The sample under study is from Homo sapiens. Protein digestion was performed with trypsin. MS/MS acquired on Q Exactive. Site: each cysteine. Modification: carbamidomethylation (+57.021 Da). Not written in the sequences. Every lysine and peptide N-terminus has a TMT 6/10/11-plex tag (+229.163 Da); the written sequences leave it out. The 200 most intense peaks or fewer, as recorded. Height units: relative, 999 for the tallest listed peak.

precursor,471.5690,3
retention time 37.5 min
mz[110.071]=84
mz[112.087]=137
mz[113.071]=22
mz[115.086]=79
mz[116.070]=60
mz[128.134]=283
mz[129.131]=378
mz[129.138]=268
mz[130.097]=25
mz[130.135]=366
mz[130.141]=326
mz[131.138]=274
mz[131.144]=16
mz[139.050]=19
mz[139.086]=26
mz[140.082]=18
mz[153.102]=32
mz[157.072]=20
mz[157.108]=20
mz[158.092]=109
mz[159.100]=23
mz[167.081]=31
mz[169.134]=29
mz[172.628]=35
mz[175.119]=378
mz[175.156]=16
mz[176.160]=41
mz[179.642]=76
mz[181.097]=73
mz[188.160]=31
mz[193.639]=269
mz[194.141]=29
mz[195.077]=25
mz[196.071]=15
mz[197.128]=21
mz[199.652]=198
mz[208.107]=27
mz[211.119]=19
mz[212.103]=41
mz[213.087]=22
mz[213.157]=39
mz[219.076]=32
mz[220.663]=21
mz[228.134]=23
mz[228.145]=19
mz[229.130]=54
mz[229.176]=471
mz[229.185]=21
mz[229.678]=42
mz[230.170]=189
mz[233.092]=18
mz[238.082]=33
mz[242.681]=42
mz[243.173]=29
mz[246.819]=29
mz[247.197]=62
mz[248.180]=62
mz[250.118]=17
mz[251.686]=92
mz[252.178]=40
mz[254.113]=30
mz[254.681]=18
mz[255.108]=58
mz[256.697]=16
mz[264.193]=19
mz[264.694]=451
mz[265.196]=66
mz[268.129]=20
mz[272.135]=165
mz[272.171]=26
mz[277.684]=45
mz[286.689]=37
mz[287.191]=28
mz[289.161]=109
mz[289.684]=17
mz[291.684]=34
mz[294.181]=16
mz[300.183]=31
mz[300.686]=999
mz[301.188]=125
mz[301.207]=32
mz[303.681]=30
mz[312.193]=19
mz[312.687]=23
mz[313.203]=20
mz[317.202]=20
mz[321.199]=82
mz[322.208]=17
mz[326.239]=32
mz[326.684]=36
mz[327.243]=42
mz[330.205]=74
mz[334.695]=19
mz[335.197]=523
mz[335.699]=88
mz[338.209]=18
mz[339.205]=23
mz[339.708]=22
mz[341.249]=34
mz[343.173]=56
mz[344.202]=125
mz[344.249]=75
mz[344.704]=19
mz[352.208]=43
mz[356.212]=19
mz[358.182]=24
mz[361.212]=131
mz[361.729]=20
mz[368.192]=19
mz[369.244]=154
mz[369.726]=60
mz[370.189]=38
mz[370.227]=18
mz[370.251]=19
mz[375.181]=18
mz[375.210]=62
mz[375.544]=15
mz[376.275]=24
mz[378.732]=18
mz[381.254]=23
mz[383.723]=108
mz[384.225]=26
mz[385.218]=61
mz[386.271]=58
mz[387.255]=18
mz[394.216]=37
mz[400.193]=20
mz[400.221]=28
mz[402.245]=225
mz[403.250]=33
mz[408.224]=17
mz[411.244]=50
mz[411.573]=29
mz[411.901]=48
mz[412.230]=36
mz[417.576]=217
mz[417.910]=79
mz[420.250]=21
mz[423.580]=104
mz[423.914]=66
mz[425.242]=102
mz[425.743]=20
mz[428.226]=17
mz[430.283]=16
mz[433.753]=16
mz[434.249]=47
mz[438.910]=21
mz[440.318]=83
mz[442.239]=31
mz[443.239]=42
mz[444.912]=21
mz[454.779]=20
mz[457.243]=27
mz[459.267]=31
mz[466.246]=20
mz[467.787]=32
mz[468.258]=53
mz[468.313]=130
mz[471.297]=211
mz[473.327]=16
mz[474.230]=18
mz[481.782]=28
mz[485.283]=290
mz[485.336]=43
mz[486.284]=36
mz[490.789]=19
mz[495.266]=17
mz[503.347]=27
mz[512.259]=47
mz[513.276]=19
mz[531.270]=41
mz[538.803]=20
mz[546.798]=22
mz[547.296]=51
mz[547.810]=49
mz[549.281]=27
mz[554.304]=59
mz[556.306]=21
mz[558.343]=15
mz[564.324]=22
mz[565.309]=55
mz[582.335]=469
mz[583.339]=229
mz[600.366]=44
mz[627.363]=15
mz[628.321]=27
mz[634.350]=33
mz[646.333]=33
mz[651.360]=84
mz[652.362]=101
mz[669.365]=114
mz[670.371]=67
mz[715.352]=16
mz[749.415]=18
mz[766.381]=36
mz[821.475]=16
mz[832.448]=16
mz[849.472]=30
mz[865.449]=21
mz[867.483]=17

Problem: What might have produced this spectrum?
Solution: RVDS[Phospho]PM[Oxidation]LNR
Est. probability: 99%

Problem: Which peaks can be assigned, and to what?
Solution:
175.119: y1
289.161: y2
402.245: y3
549.281: y4
646.333: y5
386.271: b1
193.639: b1++
485.336: b2
243.173: b2++
600.366: b3
300.686: b3++
157.108: y1-H2O
158.092: y1-NH3
272.135: y2-NH3
385.218: y3-NH3
485.283: y4-CH4SO
531.270: y4-H2O
582.335: y5-CH4SO
715.352: y6-H3PO4
358.182: y6-H3PO4++
468.313: b2-NH3
291.684: b3-H2O++
335.197: b4-H3PO4++
375.181: b4-H2O++
383.723: b5-H3PO4++
457.243: b6-H3PO4++
438.910: prec-H3PO4+++
112.087: Imm-R-NH3
230.170: tag ion
128.134: tag reporter
129.131: tag reporter
129.138: tag reporter
130.135: tag reporter
130.141: tag reporter
131.138: tag reporter
131.144: tag reporter
194.141: b1++ 13C
301.188: b3++ 13C
335.699: b4-H3PO4++ 13C
384.225: b5-H3PO4++ 13C
403.250: y3 13C
486.284: y4-CH4SO 13C
583.339: y5-CH4SO 13C